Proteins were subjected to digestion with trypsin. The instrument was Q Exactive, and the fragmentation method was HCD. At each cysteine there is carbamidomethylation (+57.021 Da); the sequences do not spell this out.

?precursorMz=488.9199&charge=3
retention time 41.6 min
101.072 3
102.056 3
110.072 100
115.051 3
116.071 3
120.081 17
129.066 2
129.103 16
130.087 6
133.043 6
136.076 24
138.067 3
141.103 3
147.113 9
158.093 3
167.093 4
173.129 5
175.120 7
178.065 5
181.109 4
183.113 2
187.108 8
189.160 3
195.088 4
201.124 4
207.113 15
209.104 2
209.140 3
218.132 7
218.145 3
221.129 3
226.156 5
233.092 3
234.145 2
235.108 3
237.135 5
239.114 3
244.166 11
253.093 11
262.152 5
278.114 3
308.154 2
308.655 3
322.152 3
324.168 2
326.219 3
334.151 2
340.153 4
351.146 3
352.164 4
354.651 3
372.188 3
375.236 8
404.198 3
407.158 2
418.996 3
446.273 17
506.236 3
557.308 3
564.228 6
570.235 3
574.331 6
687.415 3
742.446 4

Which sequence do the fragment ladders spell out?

The precursor at m/z 488.9199 with charge 3+ has a neutral mass of 1463.738 Da.

y ions, from the C-terminus, starting at water plus a proton (19.018):
y1 175.120: +156.102 = R
y2 262.152: +87.032 = S
y3 375.236: +113.084 = L/I
y4 446.273: +71.037 = A
y5 574.331: +128.058 = Q
y6 687.415: +113.084 = L/I
From the final y ion to the full peptide (MH+): 777.33 = residues left unassigned

Series: b; read from: N-terminus; start: a proton (1.007):
b2 278.114: +277.107 = perhaps N + Y (order unknown)
b3 407.158: +129.044 = E

Given the precursor mass, the b ion at 407.158 and the y ion at 687.415 break bonds that are 371.18 apart: residues left unassigned

Combined: <277.107>E<371.18>LQALSR. These steps give only the mass of each gap. Leu and Ile weigh the same, so both are written L.

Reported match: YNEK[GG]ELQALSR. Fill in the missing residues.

277.107 = YN (calculated 277.106)
371.18 = K[GG]E (calculated 371.180)
Peptide mass: 1463.737 Da (calculated).

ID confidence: very high
Peaks accounted for: 136.08 is imm. Y; 446.27 is y4; 375.24 is y3; 175.12 is y1; 574.33 is y5; 262.15 is y2; 101.07 is imm. Q; 278.11 is b2; 102.06 is imm. E; 557.31 is y5-NH3; 687.42 is y6; 158.09 is y1-NH3; 407.16 is b3
Apparently also in the isolation window: HDVM[Oxidation]AHVHTFGHCCPK, 4+, precursor 487.97. Ions: 147.11 is y1; 244.17 is y2; 253.09 is b2; 352.16 is b3; 404.20 is y3; 564.23 is y4; 570.24 is b5